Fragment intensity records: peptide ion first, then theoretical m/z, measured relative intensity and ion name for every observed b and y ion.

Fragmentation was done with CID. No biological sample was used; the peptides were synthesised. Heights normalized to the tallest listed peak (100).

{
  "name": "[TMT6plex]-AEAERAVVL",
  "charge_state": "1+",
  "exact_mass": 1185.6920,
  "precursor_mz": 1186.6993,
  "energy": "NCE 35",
  "mass_to_charge": [430.250,501.287,557.377,630.330,686.420,757.457,786.431,857.468,886.499,956.536,1055.605],
  "intensity": [14,10,42,24,3,87,48,16,6,35,100],
  "ann": ["b2","b3","y5","b4","y6","y7","b5","b6","y8","b7","b8"]
}

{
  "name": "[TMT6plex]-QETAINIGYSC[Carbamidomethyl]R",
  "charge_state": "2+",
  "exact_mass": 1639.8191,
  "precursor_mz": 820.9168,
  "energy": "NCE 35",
  "mass_to_charge": [335.150,358.229,422.182,487.271,491.742,585.245,588.319,642.266,659.356,755.350,772.440,869.393,886.483,982.477,999.567,1053.515,1056.589,1154.562,1219.652,1283.605,1306.684,1466.715],
  "intensity": [6,54,10,88,2,15,44,71,75,29,97,72,74,47,67,48,34,100,32,71,11,19],
  "ann": ["y2","b1","y3","b2","y8(2+)","y4","b3","y5","b4","y6","b5","y7","b6","y8","b7","y9","b8","y10","b9","y11","b10","b11"]
}

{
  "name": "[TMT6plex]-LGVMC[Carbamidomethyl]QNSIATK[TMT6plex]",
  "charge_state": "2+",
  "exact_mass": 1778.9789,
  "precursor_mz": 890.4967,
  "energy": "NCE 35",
  "mass_to_charge": [343.254,376.276,400.276,477.323,499.344,548.361,630.385,641.328,661.445,719.373,748.477,790.415,862.520,918.474,990.578,1032.517,1119.549,1150.609,1232.633,1281.649,1303.670,1380.718,1404.718,1437.739],
  "intensity": [31,48,47,58,73,100,53,1,28,1,40,29,49,30,28,44,48,71,56,80,53,13,31,70],
  "ann": ["b1","y1","b2","y2","b3","y3","b4","y9(2+)","y4","y11(2+)","y5","b5","y6","b6","y7","b7","b8","y8","b9","y9","b10","y10","b11","y11"]
}

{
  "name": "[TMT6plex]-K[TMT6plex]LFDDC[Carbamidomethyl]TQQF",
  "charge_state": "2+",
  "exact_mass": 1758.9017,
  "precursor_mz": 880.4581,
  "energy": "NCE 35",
  "mass_to_charge": [294.145,523.251,539.321,587.428,619.336,669.860,683.282,700.512,733.889,797.919,798.309,847.581,962.608,1060.404,1077.635,1173.488,1237.665,1338.713,1466.771],
  "intensity": [2,2,41,11,6,10,3,4,49,100,52,13,28,2,27,2,5,7,10],
  "ann": ["y2","y4","b5(2+)","b1","b6(2+)","b7(2+)","y5","b2","b8(2+)","b9(2+)","y6","b3","b4","y8","b5","y9","b6","b7","b8"]
}

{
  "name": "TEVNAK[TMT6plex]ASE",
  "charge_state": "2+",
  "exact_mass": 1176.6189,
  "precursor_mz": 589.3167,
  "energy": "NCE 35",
  "mass_to_charge": [231.098,235.092,306.130,330.166,424.737,436.756,444.209,472.274,474.272,515.246,515.790,538.793,663.387,734.425,848.468,872.504,943.541,947.536],
  "intensity": [15,5,5,5,2,15,7,24,51,100,37,10,22,10,25,19,17,10],
  "ann": ["b2","y2","y3","b3","y6(2+)","b6(2+)","b4","b7(2+)","y7(2+)","b5","b8(2+)","y8(2+)","y4","y5","y6","b6","b7","y7"]
}

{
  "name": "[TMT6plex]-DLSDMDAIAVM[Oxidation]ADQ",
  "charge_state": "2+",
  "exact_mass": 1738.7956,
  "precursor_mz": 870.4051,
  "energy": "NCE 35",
  "mass_to_charge": [262.103,333.140,345.197,458.281,480.176,545.313,579.244,650.281,660.340,763.365,791.381,834.403,906.408,949.430,977.445,1080.470,1090.529,1161.566,1195.497,1260.634,1282.529,1395.613,1407.670,1478.707,1593.734],
  "intensity": [2,3,5,3,29,3,10,59,4,12,8,16,4,3,13,2,100,23,2,54,4,2,9,3,4],
  "ann": ["y2","y3","b1","b2","y4","b3","y5","y6","b4","y7","b5","y8","b6","y9","b7","y10","b8","b9","y11","b10","y12","y13","b11","b12","b13"]
}

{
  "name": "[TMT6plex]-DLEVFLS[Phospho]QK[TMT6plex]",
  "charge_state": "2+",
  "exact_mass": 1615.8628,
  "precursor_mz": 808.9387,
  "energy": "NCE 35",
  "mass_to_charge": [345.197,376.276,392.712,458.281,466.246,504.334,580.302,587.324,636.844,671.333,686.392,784.417,833.461,931.485,946.545,1030.554,1113.543,1159.596,1241.602,1272.680],
  "intensity": [40,93,1,20,2,97,6,73,11,28,100,24,91,20,39,29,27,4,25,25],
  "ann": ["b1","y1","y4(2+)","b2","y5(2+)","y2","y7(2+)","b3","y8(2+)","y3","b4","y4","b5","y5","b6","y6","b7","y7","b8","y8"]
}

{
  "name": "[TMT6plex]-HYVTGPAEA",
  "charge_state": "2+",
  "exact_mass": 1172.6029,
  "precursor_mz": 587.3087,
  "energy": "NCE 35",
  "mass_to_charge": [367.229,387.187,394.219,442.745,444.209,478.264,530.292,542.785,545.257,629.361,644.325,730.409,787.430,807.388,955.520],
  "intensity": [2,6,2,7,7,30,4,100,12,28,2,19,14,1,5],
  "ann": ["b1","y4","b5(2+)","b6(2+)","y5","b7(2+)","b2","b8(2+)","y6","b3","y7","b4","b5","y8","b7"]
}